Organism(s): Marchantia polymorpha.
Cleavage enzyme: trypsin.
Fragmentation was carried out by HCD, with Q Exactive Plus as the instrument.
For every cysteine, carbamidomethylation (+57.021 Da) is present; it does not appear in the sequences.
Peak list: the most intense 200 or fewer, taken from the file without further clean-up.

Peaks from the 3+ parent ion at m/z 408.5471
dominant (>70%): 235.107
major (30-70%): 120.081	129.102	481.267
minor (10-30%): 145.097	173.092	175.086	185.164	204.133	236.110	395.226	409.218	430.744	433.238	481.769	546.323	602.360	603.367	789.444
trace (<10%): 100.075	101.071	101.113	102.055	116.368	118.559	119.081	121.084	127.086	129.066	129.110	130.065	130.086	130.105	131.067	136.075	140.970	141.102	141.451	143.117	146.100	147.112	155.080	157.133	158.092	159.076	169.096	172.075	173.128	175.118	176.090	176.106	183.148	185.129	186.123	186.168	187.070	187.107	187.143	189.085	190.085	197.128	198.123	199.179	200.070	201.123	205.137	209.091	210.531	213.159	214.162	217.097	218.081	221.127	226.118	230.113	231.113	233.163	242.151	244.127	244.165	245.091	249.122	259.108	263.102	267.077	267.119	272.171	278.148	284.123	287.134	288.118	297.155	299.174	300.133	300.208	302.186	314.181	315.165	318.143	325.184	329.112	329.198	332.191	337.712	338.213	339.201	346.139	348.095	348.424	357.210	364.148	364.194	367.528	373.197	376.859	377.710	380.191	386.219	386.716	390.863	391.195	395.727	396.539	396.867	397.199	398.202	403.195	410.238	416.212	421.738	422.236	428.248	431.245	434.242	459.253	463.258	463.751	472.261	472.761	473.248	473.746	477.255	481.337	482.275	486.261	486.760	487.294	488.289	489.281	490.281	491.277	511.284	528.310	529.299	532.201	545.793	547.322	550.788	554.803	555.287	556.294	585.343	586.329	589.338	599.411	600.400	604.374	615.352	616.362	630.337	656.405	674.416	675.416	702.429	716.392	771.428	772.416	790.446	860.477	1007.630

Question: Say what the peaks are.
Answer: 147.112 = y(1) +K, 204.133 = y(2) +G, 332.191 = y(3) +Q, 433.238 = y(4) +T, 546.323 = y(5) +L, 674.416 = y(6) +K, 337.712 = y(6)++, 789.444 = y(7) +D, 395.226 = y(7)++, 860.477 = y(8) +A, 430.744 = y(8)++, 481.267 = y(9)++ +T, 554.803 = y(10)++ +F, 263.102 = b(2) +DF, 364.148 = b(3) +T, 129.102 = y(1)-H2O, 130.086 = y(1)-NH3, 186.123 = y(2)-H2O, 187.107 = y(2)-NH3, 314.181 = y(3)-H2O, 315.165 = y(3)-NH3, 416.212 = y(4)-NH3, 528.310 = y(5)-H2O, 529.299 = y(5)-NH3, 656.405 = y(6)-H2O, 329.198 = y(6)-NH3++, 771.428 = y(7)-H2O, 772.416 = y(7)-NH3, 386.219 = y(7)-H2O++, 386.716 = y(7)-NH3++, 421.738 = y(8)-H2O++, 472.261 = y(9)-H2O++, 545.793 = y(10)-H2O++, 245.091 = b(2)-H2O, 346.139 = b(3)-H2O, 532.201 = b(5)-H2O, 235.107 = a(2), 145.097 = int TA-CO, 155.080 = int TA-H2O, 159.076 = int AD-CO, 173.092 = int TA, 187.070 = int AD, 221.127 = int FT-CO, 230.113 = int TQ, 231.113 = int FT-H2O, 244.127 = int DK, 249.122 = int FT, 287.134 = int TQG, 288.118 = int TAD, 357.210 = int DKL, 428.248 = int ADKL, 101.071 = imm Q, 120.081 = imm F, 121.084 = imm F 13C, 146.100 = int TA-CO 13C, 205.137 = y(2) 13C, 236.110 = a(2) 13C, 338.213 = y(6)++ 13C, 395.727 = y(7)++ 13C, 422.236 = y(8)-H2O++ 13C, 431.245 = y(8)++ 13C, 434.242 = y(4) 13C, 472.761 = y(9)-H2O++ 13C, 481.769 = y(9)++ 13C, 482.275 = y(9)++ 13C2, 547.322 = y(5) 13C, 675.416 = y(6) 13C, 790.446 = y(7) 13C

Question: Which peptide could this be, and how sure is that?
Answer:
* DFTADKLTQGK - 0.99